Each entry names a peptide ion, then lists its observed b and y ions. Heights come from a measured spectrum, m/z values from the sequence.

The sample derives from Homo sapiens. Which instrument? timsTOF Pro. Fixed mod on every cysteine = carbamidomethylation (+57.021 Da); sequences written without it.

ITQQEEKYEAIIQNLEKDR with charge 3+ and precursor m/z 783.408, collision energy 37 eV
ion at 564.822, 53 y9++
ion at 575.275, 60 b9++
ion at 610.793, 7 b10++
ion at 667.335, 100 b11++
ion at 810.441, 33 y13++
ion at 902.469, 31 y7+
ion at 1015.553, 37 y8+
ion at 1067.542, 58 y17++
ion at 1128.637, 49 y9+
ion at 1149.542, 26 b9+
ion at 1199.674, 28 y10+

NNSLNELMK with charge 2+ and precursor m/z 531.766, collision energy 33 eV
ion at 278.153, 85 y2+
ion at 520.280, 79 y4+
ion at 634.323, 67 y5+
ion at 747.407, 100 y6+
ion at 834.439, 49 y7+
ion at 948.482, 91 y8+

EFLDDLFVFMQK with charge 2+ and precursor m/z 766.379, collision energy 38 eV
ion at 277.118, 58 b2+
ion at 390.202, 100 b3+
ion at 406.212, 73 y3+
ion at 505.229, 90 b4+
ion at 553.280, 37 y4+
ion at 620.256, 55 b5+
ion at 652.349, 68 y5+
ion at 733.340, 68 b6+
ion at 799.417, 62 y6+
ion at 912.501, 21 y7+
ion at 1027.528, 17 y8+
ion at 1142.555, 96 y9+
ion at 1255.639, 81 y10+

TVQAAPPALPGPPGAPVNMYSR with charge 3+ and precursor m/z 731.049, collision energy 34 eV
ion at 329.182, 41 b3+
ion at 400.219, 48 b4+
ion at 425.214, 52 y3+
ion at 471.256, 48 b5+
ion at 568.309, 26 b6+
ion at 594.795, 100 y11++
ion at 623.306, 51 y12++
ion at 670.298, 22 y5+
ion at 671.832, 32 y13++
ion at 728.374, 43 y14++
ion at 736.399, 42 b8+
ion at 849.483, 28 b9+
ion at 860.946, 38 y17++
ion at 866.419, 12 y7+
ion at 937.456, 24 y8+
ion at 994.477, 25 y9+
ion at 1091.530, 28 y10+
ion at 1245.604, 12 y12+
ion at 1342.657, 30 y13+

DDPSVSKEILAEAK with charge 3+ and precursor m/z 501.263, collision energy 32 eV
ion at 418.230, 23 y4+
ion at 531.314, 66 y5+
ion at 587.838, 92 y11++
ion at 636.364, 100 y12++
ion at 644.398, 62 y6+
ion at 773.440, 29 y7+
ion at 858.384, 72 b8+
ion at 901.535, 37 y8+
ion at 988.567, 49 y9+

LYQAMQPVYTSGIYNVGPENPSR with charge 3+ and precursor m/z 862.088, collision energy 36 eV
ion at 359.204, 79 y3+
ion at 405.213, 71 b3+
ion at 607.291, 26 b5+
ion at 699.342, 36 y6+
ion at 735.349, 55 b6+
ion at 756.363, 100 y7+
ion at 855.432, 32 y8+
ion at 925.458, 81 y17++
ion at 969.475, 62 y9+
ion at 1094.534, 43 b9+
ion at 1132.538, 70 y10+
ion at 1245.622, 61 y11+
ion at 1389.676, 35 y13+

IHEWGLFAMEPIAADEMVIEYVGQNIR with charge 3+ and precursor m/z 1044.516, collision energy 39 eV
ion at 251.150, 19 b2+
ion at 402.246, 100 y3+
ion at 530.305, 60 y4+
ion at 587.326, 31 y5+
ion at 686.394, 44 y6+
ion at 736.378, 61 b6+
ion at 883.446, 86 b7+
ion at 905.927, 74 b16++
ion at 959.491, 76 y17++
ion at 978.500, 43 y8+
ion at 1020.982, 52 b18++
ion at 1077.524, 85 b19++
ion at 1085.524, 66 b9+
ion at 1091.584, 35 y9+
ion at 1142.045, 78 b20++
ion at 1273.111, 63 b22++
ion at 1311.619, 32 b11+
ion at 1321.693, 32 y11+

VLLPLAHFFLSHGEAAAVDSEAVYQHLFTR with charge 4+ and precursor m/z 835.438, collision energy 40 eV
ion at 423.297, 73 b4+
ion at 536.319, 13 y4+
ion at 567.806, 76 y9++
ion at 673.378, 39 y5+
ion at 744.477, 69 b7+
ion at 782.891, 100 y13++
ion at 801.437, 31 y6+
ion at 816.948, 71 b15++
ion at 818.410, 70 y14++
ion at 887.986, 59 b17++
ion at 937.520, 38 b18++
ion at 964.500, 25 y7+
ion at 982.479, 36 y18++
ion at 1038.549, 52 b20++
ion at 1263.648, 37 y10+
ion at 1366.664, 28 y24++

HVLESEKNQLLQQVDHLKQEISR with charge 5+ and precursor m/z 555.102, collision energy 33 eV
ion at 479.261, 42 b4+
ion at 504.278, 27 y4+
ion at 505.791, 54 y8++
ion at 533.270, 100 b9++
ion at 566.293, 28 b5+
ion at 589.812, 16 b10++
ion at 632.336, 36 y5+
ion at 695.336, 44 b6+
ion at 760.431, 22 y6+
ion at 873.515, 13 y7+

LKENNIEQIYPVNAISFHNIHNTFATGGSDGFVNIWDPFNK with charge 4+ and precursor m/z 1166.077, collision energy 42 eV
ion at 485.272, 47 b4+
ion at 505.277, 69 y4+
ion at 620.304, 18 y5+
ion at 721.388, 100 b12++
ion at 806.383, 19 y6+
ion at 841.441, 41 b7+
ion at 912.931, 73 y17++
ion at 1033.510, 54 y8+